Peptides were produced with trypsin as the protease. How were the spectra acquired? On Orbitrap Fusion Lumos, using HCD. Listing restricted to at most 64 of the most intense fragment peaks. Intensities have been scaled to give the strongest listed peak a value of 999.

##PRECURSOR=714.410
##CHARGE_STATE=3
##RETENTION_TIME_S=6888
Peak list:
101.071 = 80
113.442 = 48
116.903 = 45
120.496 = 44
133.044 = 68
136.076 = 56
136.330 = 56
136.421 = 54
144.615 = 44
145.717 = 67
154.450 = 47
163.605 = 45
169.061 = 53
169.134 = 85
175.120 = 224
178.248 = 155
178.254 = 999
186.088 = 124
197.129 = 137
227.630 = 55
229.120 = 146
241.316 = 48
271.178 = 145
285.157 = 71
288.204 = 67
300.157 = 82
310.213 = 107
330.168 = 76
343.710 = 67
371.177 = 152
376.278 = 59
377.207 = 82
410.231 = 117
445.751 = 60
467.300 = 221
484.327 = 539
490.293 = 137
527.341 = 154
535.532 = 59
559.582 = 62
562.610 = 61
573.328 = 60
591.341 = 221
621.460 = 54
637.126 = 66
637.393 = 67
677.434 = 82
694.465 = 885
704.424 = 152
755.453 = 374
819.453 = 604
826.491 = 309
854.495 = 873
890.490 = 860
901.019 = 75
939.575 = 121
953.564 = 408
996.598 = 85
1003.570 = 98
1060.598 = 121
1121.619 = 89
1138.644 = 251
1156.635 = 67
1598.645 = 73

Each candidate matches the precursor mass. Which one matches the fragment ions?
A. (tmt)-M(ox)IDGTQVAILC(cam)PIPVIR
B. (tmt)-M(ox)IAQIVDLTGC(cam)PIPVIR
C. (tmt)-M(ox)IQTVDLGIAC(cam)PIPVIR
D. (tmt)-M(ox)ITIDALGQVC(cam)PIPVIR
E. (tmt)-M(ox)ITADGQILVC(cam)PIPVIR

Answer: D
Ion matches (b and y): 7 for A, 7 for B, 7 for C, 15 for D and 9 for E.

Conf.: confident
Assignments: y1 175.12; y2 288.20; y4 484.33; y6 694.47; y7 854.50; y8 953.56; y10 1138.64; b1 377.21; b2 490.29; b3 591.34; b4 704.42; b5 819.45; b6 890.49; b7 1003.57; b8 1060.60; y2-NH3 271.18; y4-NH3 467.30; y6-NH3 677.43; y10-NH3 1121.62; b3-CH4SO 527.34; b3-H2O 573.33; b5-CH4SO 755.45; b6-CH4SO 826.49; b7-CH4SO 939.58; b8-CH4SO 996.60; internal PV-CO 169.13; internal GQ 186.09; internal PV 197.13; internal ID 229.12; internal GQV 285.16; internal IDA 300.16; internal IPV 310.21; internal TID 330.17; internal C(cam)PI 371.18; immonium Q 101.07; immonium C(cam) 133.04